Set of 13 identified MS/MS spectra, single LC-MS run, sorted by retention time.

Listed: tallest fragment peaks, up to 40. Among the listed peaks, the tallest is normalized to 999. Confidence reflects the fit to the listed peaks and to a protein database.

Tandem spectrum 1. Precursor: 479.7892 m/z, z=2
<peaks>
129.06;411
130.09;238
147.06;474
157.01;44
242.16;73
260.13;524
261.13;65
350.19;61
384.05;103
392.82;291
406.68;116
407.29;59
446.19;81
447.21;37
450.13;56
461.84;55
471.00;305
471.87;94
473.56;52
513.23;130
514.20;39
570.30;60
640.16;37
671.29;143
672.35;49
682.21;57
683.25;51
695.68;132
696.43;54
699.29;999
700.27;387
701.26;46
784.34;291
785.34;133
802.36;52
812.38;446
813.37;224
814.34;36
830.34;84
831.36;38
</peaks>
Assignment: RKVEGELK (confident, 98%)
Modifications: none
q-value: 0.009
Order not shown by the fragments: K2-V3
Labelled peaks: 129.06 a1+, 147.06 y1+, 242.16 y2-H2O+, 260.13 y2+, 384.05 b3+, 392.82 y7-H2O++, 406.68 b7++, 446.19 y4+, 471.00 precursor-H2O++, 513.23 b4+, 514.20 b4+ iso1, 570.30 b5+, 671.29 a6+, 682.21 b6-NH3+, 699.29 b6+, 700.27 b6+ iso1, 784.34 y7-H2O+, 802.36 y7+, 812.38 b7+, 813.37 b7+ iso1

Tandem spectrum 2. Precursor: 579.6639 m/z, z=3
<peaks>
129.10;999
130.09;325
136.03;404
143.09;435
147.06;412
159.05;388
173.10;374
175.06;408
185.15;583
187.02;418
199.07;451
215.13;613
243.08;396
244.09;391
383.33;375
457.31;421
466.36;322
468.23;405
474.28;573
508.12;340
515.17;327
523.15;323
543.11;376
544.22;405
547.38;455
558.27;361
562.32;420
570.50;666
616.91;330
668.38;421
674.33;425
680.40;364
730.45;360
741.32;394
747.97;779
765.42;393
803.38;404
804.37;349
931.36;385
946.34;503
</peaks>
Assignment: LESVC(cam)NPILNKPKPK (probable, 90%)
Modifications: carbamidomethylation on C5
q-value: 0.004
Protein match: Heat shock 70 kDa protein 4-like (A0A913XJ67)
Position in protein: 783-797
Order not shown by the fragments: L1-E2, S3-I8, L9-P14
Labelled peaks: 129.10 y1-H2O+, 147.06 y1+, 215.13 a2+, 243.08 b2+, 457.31 b8++

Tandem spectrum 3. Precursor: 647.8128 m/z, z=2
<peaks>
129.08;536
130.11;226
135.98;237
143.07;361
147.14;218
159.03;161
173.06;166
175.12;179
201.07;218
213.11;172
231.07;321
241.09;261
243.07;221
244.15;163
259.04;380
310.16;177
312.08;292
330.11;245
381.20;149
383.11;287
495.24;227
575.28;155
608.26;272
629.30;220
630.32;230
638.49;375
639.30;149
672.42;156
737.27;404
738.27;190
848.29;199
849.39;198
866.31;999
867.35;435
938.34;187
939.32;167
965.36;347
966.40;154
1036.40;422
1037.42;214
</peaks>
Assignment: EEAVEEINAYK (confident, 99%)
Modifications: none
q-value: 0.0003
Protein match: V-type proton ATPase subunit G (A0A913X567)
Position in protein: 38-48
Order not shown by the fragments: none
Labelled peaks: 129.08 y1-H2O+, 135.98 imm. Y, 147.14 y1+, 231.07 a2+, 241.09 b2-H2O+, 259.04 b2+, 310.16 y2+, 312.08 b3-H2O+, 330.11 b3+, 381.20 y3+, 495.24 y4+, 608.26 y5+, 638.49 precursor-H2O++, 737.27 y6+, 738.27 y6+ iso1, 848.29 y7-H2O+, 866.31 y7+, 867.35 y7+ iso1, 965.36 y8+, 966.40 y8+ iso1, 1036.40 y9+, 1037.42 y9+ iso1

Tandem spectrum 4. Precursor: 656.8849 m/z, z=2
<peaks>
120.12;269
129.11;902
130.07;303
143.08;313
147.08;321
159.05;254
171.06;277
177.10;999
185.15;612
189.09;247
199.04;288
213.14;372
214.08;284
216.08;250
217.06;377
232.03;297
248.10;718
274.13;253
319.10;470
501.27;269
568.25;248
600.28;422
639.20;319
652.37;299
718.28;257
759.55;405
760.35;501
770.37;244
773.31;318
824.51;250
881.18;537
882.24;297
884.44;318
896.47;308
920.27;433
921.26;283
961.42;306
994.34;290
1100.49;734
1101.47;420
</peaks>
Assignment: IVSENGIVVINR (probable, 90%)
Modifications: none
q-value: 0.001
Order not shown by the fragments: I1-V2, S3-E4, G6-I7, V9-R12
Labelled peaks: 185.15 a2+, 213.14 b2+, 501.27 y4+, 600.28 y5+, 770.37 y7+, 884.44 y8+, 1100.49 y10+, 1101.47 y10+ iso1

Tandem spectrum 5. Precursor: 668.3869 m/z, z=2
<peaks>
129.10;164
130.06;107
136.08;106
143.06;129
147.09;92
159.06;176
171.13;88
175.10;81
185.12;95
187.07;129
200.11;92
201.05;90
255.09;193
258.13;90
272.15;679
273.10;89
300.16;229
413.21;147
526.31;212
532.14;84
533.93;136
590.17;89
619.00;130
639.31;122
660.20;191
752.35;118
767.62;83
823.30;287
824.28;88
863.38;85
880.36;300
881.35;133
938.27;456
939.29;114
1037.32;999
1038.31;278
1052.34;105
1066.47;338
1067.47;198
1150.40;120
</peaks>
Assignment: VGIGEQLILHEK (confident, 99%)
Modifications: none
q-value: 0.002
Protein match: Uncharacterized protein (A0A913XSL4)
Position in protein: 81-92
Order not shown by the fragments: G4-E5, H10-E11
Labelled peaks: 129.10 a2+ or y1-H2O+, 147.09 y1+, 258.13 y2-H2O+, 413.21 y3+, 526.31 y4+, 533.93 y9++, 590.17 y10++, 619.00 y11++, 639.31 y5+, 752.35 y6+, 863.38 y7-NH3+, 880.36 y7+, 881.35 y7+ iso1, 1066.47 y9+, 1067.47 y9+ iso1

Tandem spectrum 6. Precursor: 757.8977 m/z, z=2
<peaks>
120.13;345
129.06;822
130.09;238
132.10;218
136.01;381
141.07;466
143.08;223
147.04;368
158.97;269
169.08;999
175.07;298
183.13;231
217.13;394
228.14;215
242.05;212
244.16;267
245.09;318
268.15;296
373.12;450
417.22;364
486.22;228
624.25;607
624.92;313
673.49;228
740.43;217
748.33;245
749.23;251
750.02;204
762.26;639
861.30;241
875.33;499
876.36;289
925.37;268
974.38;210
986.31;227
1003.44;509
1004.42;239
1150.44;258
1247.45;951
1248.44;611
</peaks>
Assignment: APVPFQITEDGNVK (confident, 99%)
Modifications: none
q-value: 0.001
Protein match: non-specific serine/threonine protein kinase (A0A913YCT5)
Position in protein: 4149-4162
Order not shown by the fragments: A1-P2, T8-D10, G11-V13
Labelled peaks: 120.13 imm. F, 129.06 y1-H2O+, 141.07 a2+, 147.04 y1+, 169.08 b2+, 228.14 y2-H2O+, 268.15 b3+, 417.22 y4+, 624.25 y11++, 762.26 y7+, 875.33 y8+, 876.36 y8+ iso1, 1003.44 y9+, 1004.42 y9+ iso1, 1150.44 y10+, 1247.45 y11+, 1248.44 y11+ iso1

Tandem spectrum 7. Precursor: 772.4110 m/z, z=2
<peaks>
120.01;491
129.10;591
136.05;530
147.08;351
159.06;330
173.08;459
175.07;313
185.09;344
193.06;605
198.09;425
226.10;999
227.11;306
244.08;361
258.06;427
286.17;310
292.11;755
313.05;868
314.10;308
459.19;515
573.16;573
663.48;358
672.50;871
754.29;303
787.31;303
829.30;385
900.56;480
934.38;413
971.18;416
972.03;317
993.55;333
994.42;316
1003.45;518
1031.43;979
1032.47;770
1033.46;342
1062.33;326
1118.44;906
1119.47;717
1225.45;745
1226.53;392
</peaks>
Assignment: SLPQSPFTINPNTK (confident, 99%)
Modifications: none
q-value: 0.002
Protein match: Uncharacterized protein (A0A913X7I8)
Position in protein: 1865-1878
Order not shown by the fragments: S1-L2, P3-Q4, T8-I9, P11-T13
Labelled peaks: 120.01 imm. F, 147.08 y1+, 173.08 a2+, 459.19 y4+, 573.16 y5+, 672.50 y12++, 787.31 y7+, 934.38 y8+, 1031.43 y9+, 1032.47 y9+ iso1, 1118.44 y10+, 1119.47 y10+ iso1

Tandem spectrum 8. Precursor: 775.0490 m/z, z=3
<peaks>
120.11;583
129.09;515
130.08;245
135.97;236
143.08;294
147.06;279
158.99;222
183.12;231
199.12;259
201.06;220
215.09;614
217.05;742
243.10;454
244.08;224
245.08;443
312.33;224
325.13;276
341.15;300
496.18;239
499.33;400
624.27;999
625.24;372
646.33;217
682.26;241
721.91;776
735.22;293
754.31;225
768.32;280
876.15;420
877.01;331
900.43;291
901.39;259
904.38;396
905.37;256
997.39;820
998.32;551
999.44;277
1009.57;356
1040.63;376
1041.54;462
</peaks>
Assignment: LESEISEM(ox)KQDIEELDSALK (probable, 90%)
Modifications: oxidation on M8
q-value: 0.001
Order not shown by the fragments: L1-E2, S3-I5, S6-E7, M8-I12, L15-L19
Labelled peaks: 129.09 y1-H2O+, 147.06 y1+, 215.09 a2+, 243.10 b2+, 646.33 y6+, 768.32 y13++, 876.15 y15++, 904.38 y8+, 905.37 y8+ iso1, 997.39 y17++ or b17++

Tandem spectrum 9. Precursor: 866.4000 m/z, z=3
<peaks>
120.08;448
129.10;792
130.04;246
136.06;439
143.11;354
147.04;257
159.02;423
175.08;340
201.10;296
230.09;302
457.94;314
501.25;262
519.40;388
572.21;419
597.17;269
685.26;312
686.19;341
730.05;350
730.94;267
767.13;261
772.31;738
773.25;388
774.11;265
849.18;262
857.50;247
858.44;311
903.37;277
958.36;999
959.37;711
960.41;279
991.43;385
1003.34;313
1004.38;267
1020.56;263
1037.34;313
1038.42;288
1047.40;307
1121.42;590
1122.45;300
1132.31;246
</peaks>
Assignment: AVAHAFSTM(ox)AEENTYWSLAYYR (probable, 90%)
Modifications: oxidation on M9
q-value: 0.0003
Protein match: Failed axon connections protein (A0A913XQ18)
Position in protein: 148-169
Order not shown by the fragments: A1-F6, S7-A10, E12-T14
Labelled peaks: 120.08 imm. F, 136.06 imm. Y, 143.11 a2+, 159.02 imm. W, 175.08 y1+, 501.25 y3+, 572.21 y4+, 597.17 b6+, 685.26 y5+, 772.31 y6+, 773.25 y6+ iso1, 958.36 y7+, 959.37 y7+ iso1, 1003.34 b10+, 1121.42 y8+, 1122.45 y8+ iso1, 1132.31 b11+

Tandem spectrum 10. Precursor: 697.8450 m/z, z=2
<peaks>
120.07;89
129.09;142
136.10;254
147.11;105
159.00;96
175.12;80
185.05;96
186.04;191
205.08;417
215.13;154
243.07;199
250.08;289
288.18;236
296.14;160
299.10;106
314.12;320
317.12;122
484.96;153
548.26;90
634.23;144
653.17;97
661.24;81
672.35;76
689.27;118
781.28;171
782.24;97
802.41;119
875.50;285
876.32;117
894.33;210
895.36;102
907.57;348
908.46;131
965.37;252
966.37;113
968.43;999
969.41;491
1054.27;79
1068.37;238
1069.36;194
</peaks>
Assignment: DSNLALFGSDLDK (confident, 99%)
Modifications: none
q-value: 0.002
Protein match: Gelsolin-like domain-containing protein (A0A913XRH3)
Position in protein: 17-29
Order not shown by the fragments: D1-N3, G8-D12
Labelled peaks: 120.07 imm. F, 129.09 y1-H2O+, 147.11 y1+, 175.12 a2+, 185.05 b2-H2O+, 299.10 b3-H2O+, 317.12 b3+, 634.23 y6+, 781.28 y7+, 782.24 y7+ iso1, 894.33 y8+, 895.36 y8+ iso1, 965.37 y9+, 966.37 y9+ iso1

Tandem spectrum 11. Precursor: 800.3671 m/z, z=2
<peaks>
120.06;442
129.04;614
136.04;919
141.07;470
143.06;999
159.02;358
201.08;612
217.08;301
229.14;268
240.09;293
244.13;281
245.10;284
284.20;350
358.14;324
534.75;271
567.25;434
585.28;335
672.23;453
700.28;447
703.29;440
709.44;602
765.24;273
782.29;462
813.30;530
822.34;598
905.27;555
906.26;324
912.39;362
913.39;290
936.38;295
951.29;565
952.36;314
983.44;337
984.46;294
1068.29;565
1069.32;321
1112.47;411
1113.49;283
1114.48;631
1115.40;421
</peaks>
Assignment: DIEQYEGGLDAFSR (probable, 90%)
Modifications: none
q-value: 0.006
Order not shown by the fragments: D1-I2, G8-R14
Labelled peaks: 120.06 imm. F, 136.04 imm. Y, 201.08 a2+, 229.14 b2+, 244.13 y2-H2O+, 245.10 y2-NH3+, 358.14 b3+, 765.24 y7+, 822.34 y8+, 951.29 y9+, 952.36 y9+ iso1, 1114.48 y10+, 1115.40 y10+ iso1

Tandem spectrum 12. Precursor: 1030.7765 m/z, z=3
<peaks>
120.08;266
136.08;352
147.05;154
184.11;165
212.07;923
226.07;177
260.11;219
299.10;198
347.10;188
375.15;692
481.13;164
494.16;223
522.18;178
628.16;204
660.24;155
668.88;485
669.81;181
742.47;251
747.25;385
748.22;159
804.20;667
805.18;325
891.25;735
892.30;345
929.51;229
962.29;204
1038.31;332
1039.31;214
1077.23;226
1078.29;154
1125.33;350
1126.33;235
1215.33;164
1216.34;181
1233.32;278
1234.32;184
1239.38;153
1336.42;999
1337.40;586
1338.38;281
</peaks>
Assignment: DGPQTFDSQEGAPNYFPNSFSGPC(cam)DDLK (probable, 90%)
Modifications: carbamidomethylation on C24
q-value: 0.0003
Protein match: Catalase (A0A913WTG8)
Position in protein: 387-414
Order not shown by the fragments: D1-A12, P13-Y15, P23-D25
Labelled peaks: 120.08 imm. F, 136.08 imm. Y, 147.05 y1+, 260.11 y2+, 375.15 y3+, 481.13 b5-H2O+, 628.16 b6-H2O+, 668.88 y12++, 742.47 y13++, 747.25 y6+, 748.22 y6+ iso1, 804.20 y7+, 805.18 y7+ iso1, 891.25 y8+, 892.30 y8+ iso1, 929.51 y16++, 1038.31 y9+, 1039.31 y9+ iso1, 1077.23 a10+, 1125.33 y10+, 1126.33 y10+ iso1, 1215.33 b12-H2O+, 1216.34 b12-NH3+, 1233.32 b12+, 1234.32 b12+ iso1, 1239.38 y11+, 1336.42 y12+, 1337.40 y12+ iso1

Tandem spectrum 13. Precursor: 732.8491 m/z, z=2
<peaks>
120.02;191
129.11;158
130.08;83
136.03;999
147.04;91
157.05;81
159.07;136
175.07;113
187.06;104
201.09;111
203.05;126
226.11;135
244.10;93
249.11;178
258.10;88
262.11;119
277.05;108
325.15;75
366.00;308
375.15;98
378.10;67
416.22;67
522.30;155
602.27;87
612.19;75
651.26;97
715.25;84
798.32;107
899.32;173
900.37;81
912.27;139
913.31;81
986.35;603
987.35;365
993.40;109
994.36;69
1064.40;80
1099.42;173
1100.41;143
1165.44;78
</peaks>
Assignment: SDYLSTFEFLDK (confident, 99%)
Modifications: none
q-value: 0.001
Protein match: Isocitrate dehydrogenase [NADP] (A0A913XRP4)
Position in protein: 378-389
Order not shown by the fragments: S1-D2
Labelled peaks: 120.02 imm. F, 129.11 y1-H2O+, 136.03 imm. Y, 147.04 y1+, 175.07 a2+, 203.05 b2+, 244.10 y2-H2O+, 262.11 y2+, 366.00 b3+, 375.15 y3+, 522.30 y4+, 651.26 y5+, 798.32 y6+, 899.32 y7+, 900.37 y7+ iso1, 986.35 y8+, 987.35 y8+ iso1, 1099.42 y9+, 1100.41 y9+ iso1

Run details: Source organism: Exaiptasia diaphana. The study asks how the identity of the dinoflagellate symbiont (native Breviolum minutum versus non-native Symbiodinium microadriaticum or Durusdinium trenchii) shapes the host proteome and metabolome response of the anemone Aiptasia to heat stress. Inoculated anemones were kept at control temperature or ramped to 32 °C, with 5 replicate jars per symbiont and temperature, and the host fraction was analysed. Conditions of this sample: material: host tissue fraction (symbionts removed). Enzyme used for proteolysis: trypsin. Acquisition details: instrument Orbitrap Fusion Lumos, fragmentation HCD. Fragment m/z values are accurate only to about 0.5.